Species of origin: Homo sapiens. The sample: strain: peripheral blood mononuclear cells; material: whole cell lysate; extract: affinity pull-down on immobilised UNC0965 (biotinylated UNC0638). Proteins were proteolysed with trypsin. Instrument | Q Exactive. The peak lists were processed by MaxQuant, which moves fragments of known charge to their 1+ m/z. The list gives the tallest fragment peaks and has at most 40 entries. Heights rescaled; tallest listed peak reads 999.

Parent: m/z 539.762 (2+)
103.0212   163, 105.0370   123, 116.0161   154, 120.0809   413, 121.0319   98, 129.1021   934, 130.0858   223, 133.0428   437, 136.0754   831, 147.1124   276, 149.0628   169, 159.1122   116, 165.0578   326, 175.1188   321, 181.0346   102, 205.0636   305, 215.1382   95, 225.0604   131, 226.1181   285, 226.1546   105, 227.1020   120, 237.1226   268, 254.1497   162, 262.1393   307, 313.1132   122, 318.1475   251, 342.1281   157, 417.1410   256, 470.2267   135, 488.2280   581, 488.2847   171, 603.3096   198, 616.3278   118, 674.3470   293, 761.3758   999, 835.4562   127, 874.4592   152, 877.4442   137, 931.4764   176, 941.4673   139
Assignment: M[Oxidation]GLSADALER [very strong, 99%]
Modified residues: oxidation on M1
Elemental formula: C43H75N13O17S
Measured neutral mass: 1077.509 Da
Assignments: 175.12: y1; 205.06: b2; 254.15: b3-CH4SO; 318.15: b3; 488.28: y4; 603.31: y5; 674.35: y6; 761.38: y7; 874.46: y8; 931.48: y9